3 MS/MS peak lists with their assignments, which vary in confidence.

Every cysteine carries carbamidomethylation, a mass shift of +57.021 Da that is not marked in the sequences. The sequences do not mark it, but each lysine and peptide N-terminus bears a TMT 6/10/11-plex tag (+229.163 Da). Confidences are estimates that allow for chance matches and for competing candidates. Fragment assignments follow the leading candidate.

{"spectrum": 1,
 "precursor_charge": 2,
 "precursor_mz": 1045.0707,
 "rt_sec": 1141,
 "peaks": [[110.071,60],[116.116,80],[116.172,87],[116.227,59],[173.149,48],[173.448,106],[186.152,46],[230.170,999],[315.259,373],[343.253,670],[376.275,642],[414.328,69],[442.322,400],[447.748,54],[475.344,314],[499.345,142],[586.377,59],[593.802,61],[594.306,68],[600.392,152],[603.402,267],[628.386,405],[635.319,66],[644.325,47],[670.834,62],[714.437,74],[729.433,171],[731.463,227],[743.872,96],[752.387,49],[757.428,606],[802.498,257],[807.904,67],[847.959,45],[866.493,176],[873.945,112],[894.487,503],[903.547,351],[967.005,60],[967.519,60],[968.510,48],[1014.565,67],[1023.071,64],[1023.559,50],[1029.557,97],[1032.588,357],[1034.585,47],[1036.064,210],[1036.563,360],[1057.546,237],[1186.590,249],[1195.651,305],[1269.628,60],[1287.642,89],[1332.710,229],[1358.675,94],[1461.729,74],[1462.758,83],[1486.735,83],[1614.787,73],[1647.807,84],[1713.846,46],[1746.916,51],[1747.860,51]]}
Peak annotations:
m/z 230.170: intact tag
m/z 343.253: b1
m/z 376.275: y1
m/z 757.428: b5
m/z 894.487: b6
m/z 628.386: b4
m/z 442.322: b2
m/z 315.259: a1
m/z 1036.563: prec-NH3++
m/z 1032.588: y7
m/z 903.547: y6
m/z 475.344: y2
m/z 1195.651: y8
m/z 603.402: y3
m/z 802.498: y5
m/z 1186.590: b8
m/z 1057.546: b7
m/z 1332.710: y9
m/z 731.463: y4
m/z 1036.064: prec-H2O++
m/z 866.493: a6
m/z 729.433: a5
m/z 600.392: a4
m/z 499.345: b3
m/z 873.945: y13++
m/z 1029.557: a7
m/z 743.872: b11++
m/z 1358.675: b10
m/z 1287.642: b9
m/z 1647.807: y12
m/z 1486.735: b11
m/z 714.437: y4-NH3
m/z 1614.787: b12
m/z 414.328: a2
m/z 594.306: b8++ M+1
m/z 807.904: b12++
m/z 635.319: b9-H2O++
m/z 670.834: b10-H2O++
m/z 593.802: b8++
m/z 1269.628: b9-H2O
m/z 110.071: Imm-H
m/z 586.377: y3-NH3
m/z 644.325: b9++
Possible sequences:
- IVGEEHYETAQQVK [0.99]
Precursor error: +0.5 ppm
Matched intensity: 89%
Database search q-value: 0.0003

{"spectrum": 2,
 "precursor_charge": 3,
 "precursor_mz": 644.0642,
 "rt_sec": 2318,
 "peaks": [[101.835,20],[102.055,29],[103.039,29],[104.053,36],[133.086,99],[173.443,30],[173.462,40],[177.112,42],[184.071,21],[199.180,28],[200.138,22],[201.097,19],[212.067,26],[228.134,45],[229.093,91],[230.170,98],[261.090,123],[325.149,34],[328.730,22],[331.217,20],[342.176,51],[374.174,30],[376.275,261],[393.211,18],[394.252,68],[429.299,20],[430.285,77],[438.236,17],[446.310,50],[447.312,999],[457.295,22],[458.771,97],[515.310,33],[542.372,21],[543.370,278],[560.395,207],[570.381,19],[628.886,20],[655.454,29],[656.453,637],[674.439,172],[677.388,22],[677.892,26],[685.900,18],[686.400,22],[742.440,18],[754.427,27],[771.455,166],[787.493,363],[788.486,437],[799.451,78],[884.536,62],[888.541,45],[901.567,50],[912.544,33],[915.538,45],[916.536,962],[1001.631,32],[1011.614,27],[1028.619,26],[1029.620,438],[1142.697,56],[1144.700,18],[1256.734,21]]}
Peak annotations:
m/z 447.312: y2
m/z 916.536: b6
m/z 656.453: b4
m/z 1029.620: b7
m/z 788.486: y5
m/z 787.493: b5
m/z 543.370: b3
m/z 376.275: y1
m/z 560.395: y3
m/z 674.439: y4
m/z 771.455: y5-NH3
m/z 261.090: int ME
m/z 230.170: intact tag
m/z 229.093: int NN
m/z 430.285: b2
m/z 884.536: y6-NH3
m/z 1142.697: b8
m/z 342.176: int INN
m/z 901.567: y6
m/z 888.541: a6
m/z 228.134: int IN
m/z 104.053: Imm-M
m/z 1001.631: a7
m/z 374.174: int IME
m/z 102.055: Imm-E
m/z 1011.614: b7-H2O
m/z 200.138: int IN-CO
m/z 686.400: y10-NH3++ M+1
m/z 1256.734: b9
m/z 331.217: b1
m/z 429.299: y2-H2O
m/z 201.097: int NN-CO
m/z 742.440: y11-NH3++
m/z 685.900: y10-NH3++
Possible sequences:
- TVLIMELINNIAK [0.99]
Precursor error: -1.6 ppm
Matched intensity: 85%
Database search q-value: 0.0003

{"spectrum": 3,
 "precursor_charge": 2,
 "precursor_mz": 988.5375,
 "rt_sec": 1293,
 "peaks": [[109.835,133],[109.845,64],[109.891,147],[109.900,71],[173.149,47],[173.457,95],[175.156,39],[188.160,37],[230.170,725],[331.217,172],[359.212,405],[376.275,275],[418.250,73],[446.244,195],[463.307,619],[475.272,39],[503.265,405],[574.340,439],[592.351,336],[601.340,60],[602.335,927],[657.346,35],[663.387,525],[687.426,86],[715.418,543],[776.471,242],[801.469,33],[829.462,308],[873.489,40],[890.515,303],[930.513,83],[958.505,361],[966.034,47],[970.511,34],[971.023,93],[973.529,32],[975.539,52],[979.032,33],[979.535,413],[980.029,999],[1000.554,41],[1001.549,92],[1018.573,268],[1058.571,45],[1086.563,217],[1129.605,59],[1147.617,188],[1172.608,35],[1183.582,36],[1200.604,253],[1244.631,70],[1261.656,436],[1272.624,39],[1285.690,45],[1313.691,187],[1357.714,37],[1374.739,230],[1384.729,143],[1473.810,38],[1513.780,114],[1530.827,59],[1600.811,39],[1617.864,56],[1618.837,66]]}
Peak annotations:
m/z 980.029: prec-NH3++
m/z 602.335: b4
m/z 230.170: intact tag
m/z 463.307: y2
m/z 715.418: b5
m/z 663.387: y4
m/z 574.340: y3-H2O
m/z 1261.656: y9
m/z 979.535: prec-H2O++
m/z 359.212: b1
m/z 503.265: b3
m/z 958.505: b7
m/z 592.351: y3
m/z 829.462: b6
m/z 890.515: y6
m/z 376.275: y1
m/z 1018.573: y7
m/z 1200.604: b9
m/z 776.471: y5
m/z 1374.739: y10
m/z 1086.563: b8
m/z 446.244: b2
m/z 1147.617: y8
m/z 1313.691: b10
m/z 331.217: a1
m/z 1384.729: b11
m/z 1513.780: b12
m/z 1001.549: y7-NH3
m/z 687.426: a5
m/z 930.513: a7
m/z 418.250: a2
m/z 1244.631: y9-NH3
m/z 1129.605: y8-H2O
m/z 1530.827: y12
m/z 1617.864: y13
m/z 1058.571: a8
m/z 1285.690: a10
m/z 1000.554: y7-H2O
m/z 873.489: y6-NH3
m/z 1600.811: b13
m/z 475.272: a3
m/z 1473.810: y11
m/z 1357.714: y10-NH3
m/z 1183.582: b9-NH3
m/z 1172.608: a9
m/z 801.469: a6
Possible sequences:
- ESGVINEQNLAESK [0.60]
- ESGVINEQNIAESK [0.35]

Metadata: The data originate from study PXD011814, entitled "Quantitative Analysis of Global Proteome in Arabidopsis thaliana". Sample: Arabidopsis thaliana. Quantitative proteomics of Arabidopsis thaliana seedlings comparing the gr1 mutant with wild type. Samples were TMT 6-plex labelled, pooled and fractionated by high pH reverse-phase HPLC, so each run is one fraction of the mixed sample. Proteolysis was carried out with trypsin. MS2 spectra: HCD, acquired on Q Exactive.